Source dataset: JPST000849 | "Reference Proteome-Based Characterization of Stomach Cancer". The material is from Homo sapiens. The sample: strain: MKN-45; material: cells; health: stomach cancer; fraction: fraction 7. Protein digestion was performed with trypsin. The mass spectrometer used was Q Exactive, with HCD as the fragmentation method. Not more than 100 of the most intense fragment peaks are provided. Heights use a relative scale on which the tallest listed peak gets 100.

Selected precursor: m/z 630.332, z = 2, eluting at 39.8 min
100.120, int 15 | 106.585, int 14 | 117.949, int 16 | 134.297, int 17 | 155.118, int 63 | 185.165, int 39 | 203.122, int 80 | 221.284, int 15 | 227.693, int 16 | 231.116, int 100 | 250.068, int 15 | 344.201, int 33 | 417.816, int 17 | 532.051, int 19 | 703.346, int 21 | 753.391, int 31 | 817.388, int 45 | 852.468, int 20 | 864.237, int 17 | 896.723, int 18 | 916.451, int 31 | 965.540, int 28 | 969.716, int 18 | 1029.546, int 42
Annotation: 703.346 [y6+], 817.388 [y7+ +N], 916.451 [y8+ +V], 1029.546 [y9+ +L], 231.116 [b2+ +VM], 344.201 [b3+ +L], 753.391 [y7-CH4SO+], 965.540 [y9-CH4SO+], 203.122 [a2+]
Proposed peptide: VMLVNSM[Oxidation]NTVK[Label:13C(6)15N(2)]
Match confidence: 75%
Next best: anything else, 25%
Precursor neutral mass: 1258.649 Da